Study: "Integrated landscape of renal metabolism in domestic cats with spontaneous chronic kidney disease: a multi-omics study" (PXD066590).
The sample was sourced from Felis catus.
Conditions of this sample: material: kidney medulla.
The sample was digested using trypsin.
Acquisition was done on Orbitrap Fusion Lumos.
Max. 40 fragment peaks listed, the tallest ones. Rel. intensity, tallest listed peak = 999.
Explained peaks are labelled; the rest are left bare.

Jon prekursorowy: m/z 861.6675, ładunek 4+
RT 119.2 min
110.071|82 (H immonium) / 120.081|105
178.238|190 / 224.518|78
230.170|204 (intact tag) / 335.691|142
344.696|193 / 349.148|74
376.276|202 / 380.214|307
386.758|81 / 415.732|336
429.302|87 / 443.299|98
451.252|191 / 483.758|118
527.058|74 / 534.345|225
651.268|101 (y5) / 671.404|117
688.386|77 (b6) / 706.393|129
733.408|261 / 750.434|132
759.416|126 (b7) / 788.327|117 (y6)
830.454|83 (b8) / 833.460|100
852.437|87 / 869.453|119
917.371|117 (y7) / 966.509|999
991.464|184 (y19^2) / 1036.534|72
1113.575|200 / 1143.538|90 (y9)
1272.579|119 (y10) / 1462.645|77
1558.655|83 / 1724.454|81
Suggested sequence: (tmt)-AAASSAAAAASASASSPAGGGGEALELLEHC(cam)GVC(cam)R - 0.90
PTMs: a TMT 6/10/11-plex tag on the N-terminus, carbamidomethylation on C31 and carbamidomethylation on C34
Elemental formula: C137[13C]4H232N43[15N]O52S2
Error: +0.0 ppm
Matched intensity: 21%
Bond coverage: 9 of 34
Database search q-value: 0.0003
Protein match: Tripartite motif containing 28 (TRIM28, A0ABI8AP92)
Residues: 33-67
Measured neutral mass: 3442.641 Da
Order not shown by the fragments: A1-A6, A9-S16, P17-L25, C31-R35